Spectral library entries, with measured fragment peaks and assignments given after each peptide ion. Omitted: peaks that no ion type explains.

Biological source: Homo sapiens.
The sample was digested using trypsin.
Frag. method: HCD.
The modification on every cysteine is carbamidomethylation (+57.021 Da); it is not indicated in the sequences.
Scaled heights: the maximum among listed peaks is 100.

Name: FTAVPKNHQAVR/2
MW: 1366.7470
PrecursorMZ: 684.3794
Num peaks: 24
120.081 7 imm. F
175.119 6 y1
221.128 6 a2
226.154 2 internal PK
231.112 21 b2-H2O
249.122 8 b2
272.160 2 internal TAV
302.150 43 b3-H2O
320.160 16 b3
391.234 16 a4
419.228 2 b4
426.743 3 y7 2+
473.283 2 y4
475.270 44 y8 2+
524.803 6 y9 2+
560.319 2 y10 2+
610.340 3 y5
675.373 2 prec-H2O 2+
675.873 7 prec-NH3 2+
724.389 9 y6
932.506 5 y8-NH3
949.532 100 y8
1048.606 2 y9
1119.640 7 y10
Conf.: 0.99

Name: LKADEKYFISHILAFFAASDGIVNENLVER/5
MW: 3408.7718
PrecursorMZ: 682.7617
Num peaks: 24
120.081 83 imm. F
136.076 15 imm. Y
175.119 32 y1
260.088 21 internal SDG
304.161 21 y2
331.124 12 internal ASDG
403.229 36 y3
516.316 20 y4
543.971 13 b14 3+
630.357 45 y5
759.401 43 y6
779.933 14 b13 2+
815.450 38 b14 2+
856.416 19 y7-NH3
873.441 100 y7
888.987 57 b15 2+
889.486 70 b15 2+ 13C
955.483 17 y8-NH3
962.519 45 b16 2+
972.510 63 y8
998.037 43 b17 2+
1033.556 16 b18 2+
1034.066 25 b18 2+ 13C
1163.086 18 b21 2+
Conf.: 0.98

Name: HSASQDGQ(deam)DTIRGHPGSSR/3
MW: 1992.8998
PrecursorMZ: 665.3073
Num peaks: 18
110.071 100 imm. H
175.120 8 y1
197.103 10 a2
225.098 44 b2
296.137 10 b3
383.172 5 b4
503.264 8 y5
511.232 7 b5
534.295 14 y10 2+
649.308 10 b12 2+
656.313 7 y12 2+
659.302 49 prec-H2O 3+
684.833 32 y13 2+
697.355 8 y7
742.365 13 y14 2+
806.386 4 y15 2+
885.412 33 y17 2+
928.928 52 y18 2+
Conf.: 0.99